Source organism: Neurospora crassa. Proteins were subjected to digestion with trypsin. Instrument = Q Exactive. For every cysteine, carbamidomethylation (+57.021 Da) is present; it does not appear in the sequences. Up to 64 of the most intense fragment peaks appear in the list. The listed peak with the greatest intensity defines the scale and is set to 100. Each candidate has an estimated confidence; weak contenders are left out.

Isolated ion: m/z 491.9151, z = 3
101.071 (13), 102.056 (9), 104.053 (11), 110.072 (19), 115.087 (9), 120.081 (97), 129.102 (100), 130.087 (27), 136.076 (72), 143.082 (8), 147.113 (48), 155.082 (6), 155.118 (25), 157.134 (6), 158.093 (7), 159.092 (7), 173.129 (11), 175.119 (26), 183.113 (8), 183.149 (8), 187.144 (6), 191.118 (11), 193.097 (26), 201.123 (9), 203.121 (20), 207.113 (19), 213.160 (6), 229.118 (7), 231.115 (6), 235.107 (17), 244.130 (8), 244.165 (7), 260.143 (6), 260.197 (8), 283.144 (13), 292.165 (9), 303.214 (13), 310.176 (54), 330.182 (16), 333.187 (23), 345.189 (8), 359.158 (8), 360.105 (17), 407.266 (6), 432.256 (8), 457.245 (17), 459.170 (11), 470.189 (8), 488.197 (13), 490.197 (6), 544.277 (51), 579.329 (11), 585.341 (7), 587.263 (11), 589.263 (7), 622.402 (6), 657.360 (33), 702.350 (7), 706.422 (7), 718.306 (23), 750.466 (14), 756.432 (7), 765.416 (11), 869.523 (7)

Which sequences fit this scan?
VMKDDEVLSFYK (firm, 99%)

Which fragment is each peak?
147.113 -> y1, 310.176 -> y2, 457.245 -> y3, 544.277 -> y4, 657.360 -> y5, 756.432 -> y6, 231.115 -> b2, 589.263 -> b5, 718.306 -> b6, 129.102 -> y1-18, 130.087 -> y1-17, 292.165 -> y2-18, 203.121 -> a2, 173.129 -> internal LS-28, 183.113 -> internal LS-18, 201.123 -> internal LS, 207.113 -> internal SF-28, 213.160 -> internal VL, 229.118 -> internal EV, 235.107 -> internal SF, 244.130 -> internal KD, 260.143 -> internal MK, 359.158 -> internal KDD, 360.105 -> internal DDE, 459.170 -> internal DDEV, 488.197 -> internal KDDE, 490.197 -> internal MKDD, 102.056 -> imm. E, 104.053 -> imm. M, 120.081 -> imm. F, 136.076 -> imm. Y